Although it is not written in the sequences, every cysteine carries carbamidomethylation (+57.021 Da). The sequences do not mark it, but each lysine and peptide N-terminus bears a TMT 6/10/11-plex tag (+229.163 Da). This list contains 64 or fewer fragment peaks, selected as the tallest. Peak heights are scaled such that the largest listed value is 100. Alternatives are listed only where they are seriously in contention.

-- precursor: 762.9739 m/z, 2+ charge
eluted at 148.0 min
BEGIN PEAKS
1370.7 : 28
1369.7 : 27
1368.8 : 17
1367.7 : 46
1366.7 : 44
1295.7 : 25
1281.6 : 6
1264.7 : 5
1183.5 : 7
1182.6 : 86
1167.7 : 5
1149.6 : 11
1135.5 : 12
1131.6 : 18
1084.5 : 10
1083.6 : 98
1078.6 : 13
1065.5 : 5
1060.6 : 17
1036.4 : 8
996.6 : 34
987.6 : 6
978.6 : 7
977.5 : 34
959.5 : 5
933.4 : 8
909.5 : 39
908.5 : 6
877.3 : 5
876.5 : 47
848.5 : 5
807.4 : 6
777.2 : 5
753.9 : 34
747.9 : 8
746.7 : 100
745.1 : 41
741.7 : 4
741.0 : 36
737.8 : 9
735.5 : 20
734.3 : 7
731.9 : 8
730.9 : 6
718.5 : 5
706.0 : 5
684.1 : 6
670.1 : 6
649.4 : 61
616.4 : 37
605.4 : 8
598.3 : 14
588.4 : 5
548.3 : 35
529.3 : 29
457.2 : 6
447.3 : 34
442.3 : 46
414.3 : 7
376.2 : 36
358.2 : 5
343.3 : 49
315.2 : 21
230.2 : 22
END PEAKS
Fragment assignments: 376.2 y1, 447.3 y2, 548.3 y3, 649.4 y4, 909.5 y6, 996.6 y7, 1083.6 y8, 1182.6 y9, 343.3 b1, 442.3 b2, 529.3 b3, 616.4 b4, 876.5 b6, 977.5 b7, 1078.6 b8, 1149.6 b9, 358.2 y1-H2O, 1065.5 y8-H2O, 598.3 b4-H2O, 959.5 b7-H2O, 1060.6 b8-H2O, 1131.6 b9-H2O, 315.2 a1, 414.3 a2, 588.4 a4, 735.5 a5, 848.5 a6, 753.9 p-H2O++, 1084.5 y8 13C, 1183.5 y9 13C
Proposed sequence: LVSSFLTTAK (confident)
PTMs: only the fixed ones
Error: +0.2 ppm
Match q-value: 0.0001
Protein match: KAT8 regulatory NSL complex subunit 1 (KANSL1, Q7Z3B3)
Stretches of unproven order: F5-L6

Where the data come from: The sample was sourced from Homo sapiens. The sample: run type: fraction series; strain: Jurkat; material: cells; health: T-cell acute lymphoblastic leukemia cell line; time: 4 hours; tmt channels: vehicle (DMSO) x3, ALV1 1 µM, ALV2 1 µM; fraction: 6. Proteins were subjected to digestion with trypsin. Which instrument and fragmentation? Orbitrap Fusion Lumos and CID. Fragment masses are of low resolution, good to about 0.5 m/z.